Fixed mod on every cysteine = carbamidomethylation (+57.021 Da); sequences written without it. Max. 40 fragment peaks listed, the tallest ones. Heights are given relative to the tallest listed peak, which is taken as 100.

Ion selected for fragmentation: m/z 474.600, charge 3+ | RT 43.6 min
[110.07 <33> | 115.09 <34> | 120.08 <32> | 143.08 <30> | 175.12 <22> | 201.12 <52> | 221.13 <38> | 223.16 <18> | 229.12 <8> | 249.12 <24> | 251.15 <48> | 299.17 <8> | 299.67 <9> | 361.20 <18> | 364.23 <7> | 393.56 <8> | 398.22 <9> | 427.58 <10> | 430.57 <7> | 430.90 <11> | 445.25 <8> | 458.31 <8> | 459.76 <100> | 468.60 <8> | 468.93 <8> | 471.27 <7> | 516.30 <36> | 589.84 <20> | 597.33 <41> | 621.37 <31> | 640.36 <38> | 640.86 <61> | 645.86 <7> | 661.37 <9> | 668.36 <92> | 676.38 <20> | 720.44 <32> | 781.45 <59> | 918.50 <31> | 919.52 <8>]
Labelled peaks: 175.12 y1; 361.20 y2; 597.33 y4; 299.17 y4++; 668.36 y5; 781.45 y6; 918.50 y7; 459.76 y7++; 516.30 y8++; 589.84 y9++; 393.56 y9+++; 640.36 y10++; 143.08 b2; 115.09 a2; 468.60 prec-H2O+++; 468.93 prec-NH3+++; 221.13 internal TF-CO; 223.16 internal LH-CO; 249.12 internal TF; 251.15 internal LH; 364.23 internal LHL; 398.22 internal FLH; 110.07 Imm-H; 120.08 Imm-F
Sequence: AATFLHLAHVWR
Estimated confidence: 0.99
Other possibilities: none
Modifications: none
Elemental formula: C68H100N20O14
Calculated monoisotopic mass: 1420.7728 Da
Intensity explained: 73%
Backbone bonds with an ion: 9 of 11
Protein's organism: Homo sapiens
Observed mass: 1420.778 Da

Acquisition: Organism(s): Homo sapiens. Fragment ions were generated by HCD.